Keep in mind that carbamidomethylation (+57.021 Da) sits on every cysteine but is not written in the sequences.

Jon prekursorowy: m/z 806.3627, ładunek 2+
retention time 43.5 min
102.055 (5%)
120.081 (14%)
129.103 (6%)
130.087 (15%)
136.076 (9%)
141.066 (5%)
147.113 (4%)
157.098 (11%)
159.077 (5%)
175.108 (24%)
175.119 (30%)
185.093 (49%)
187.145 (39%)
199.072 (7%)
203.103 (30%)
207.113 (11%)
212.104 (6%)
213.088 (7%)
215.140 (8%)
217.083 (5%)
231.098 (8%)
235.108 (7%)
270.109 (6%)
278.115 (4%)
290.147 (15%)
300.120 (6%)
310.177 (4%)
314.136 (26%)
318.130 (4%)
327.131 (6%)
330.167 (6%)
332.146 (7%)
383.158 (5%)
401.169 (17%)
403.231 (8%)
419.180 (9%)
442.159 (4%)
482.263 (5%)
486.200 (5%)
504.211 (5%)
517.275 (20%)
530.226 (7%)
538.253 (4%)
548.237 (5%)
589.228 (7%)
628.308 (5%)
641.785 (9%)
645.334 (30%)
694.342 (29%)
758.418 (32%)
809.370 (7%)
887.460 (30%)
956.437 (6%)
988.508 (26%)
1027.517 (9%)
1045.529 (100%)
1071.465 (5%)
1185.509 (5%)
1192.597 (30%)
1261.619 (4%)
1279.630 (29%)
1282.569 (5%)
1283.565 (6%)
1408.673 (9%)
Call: TIDPNDFDPDATYK
Confidence: near certain
Mods: none | Elemental formula: C71H102N16O27 | Theoretical neutral mass: 1610.7100 Da | Explained intensity: 21% | Cleavages seen: 10 of 13 | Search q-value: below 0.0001 | Order not fixed by the main ion series: T1-I2, P9-D10, A11-T12
Fragment ions:
  147.113 y1 +K
  310.177 y2 +Y
  482.263 y4 +AT
  694.342 y6 +PD
  809.370 y7 +D
  956.437 y8 +F
  1071.465 y9 +D
  1185.509 y10 +N
  1282.569 y11 +P
  641.785 y11^2
  215.140 b2 +TI
  330.167 b3 +D
  129.103 y1-18
  130.087 y1-17
  187.145 a2
  120.081 imm F
  136.076 imm Y
  1283.565 y11 M+1

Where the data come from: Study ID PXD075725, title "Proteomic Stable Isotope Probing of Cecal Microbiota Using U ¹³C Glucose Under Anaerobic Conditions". Conditions of this sample: organism: mouse cecal microbiota; treatment: 100% U-13C glucose labelling; medium: deoxygenated M9 medium with 0.3 g/L sodium thioglycolate; setting: anaerobic incubation. The digest was prepared with trypsin. Fragment spectra were generated by HCD and measured on Orbitrap Fusion Lumos.